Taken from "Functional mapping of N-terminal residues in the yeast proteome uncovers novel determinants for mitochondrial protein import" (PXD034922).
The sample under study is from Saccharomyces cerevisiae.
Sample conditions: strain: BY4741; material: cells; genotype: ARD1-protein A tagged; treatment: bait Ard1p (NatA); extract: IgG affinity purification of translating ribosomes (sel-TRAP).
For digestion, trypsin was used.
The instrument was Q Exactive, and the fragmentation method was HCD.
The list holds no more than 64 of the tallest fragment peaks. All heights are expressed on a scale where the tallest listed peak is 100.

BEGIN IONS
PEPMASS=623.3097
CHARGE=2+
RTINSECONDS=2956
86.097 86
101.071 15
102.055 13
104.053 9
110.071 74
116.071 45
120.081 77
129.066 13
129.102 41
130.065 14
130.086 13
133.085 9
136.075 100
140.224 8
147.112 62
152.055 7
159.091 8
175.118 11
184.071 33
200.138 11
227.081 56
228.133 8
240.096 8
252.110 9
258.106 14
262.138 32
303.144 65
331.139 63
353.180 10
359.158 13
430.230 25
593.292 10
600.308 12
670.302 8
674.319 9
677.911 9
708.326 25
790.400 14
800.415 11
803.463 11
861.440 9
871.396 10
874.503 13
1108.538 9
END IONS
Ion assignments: y1 +K (147.11), y2 +D (262.14), y9 (1108.54), b2 +HN (252.11), b5 +DLL (593.29), b6 +D (708.33), b7 +Y (871.40), y1-H2O (129.10), y1-NH3 (130.09), imm L/I (86.10), imm H (110.07), imm Y (136.08)
Match: HNDLLDYIDK
Est. probability: 99%
Close rivals: none in contention
Calculated mass: 1244.6037 Da; Taxon: Saccharomyces cerevisiae; Precursor neutral mass: 1244.605 Da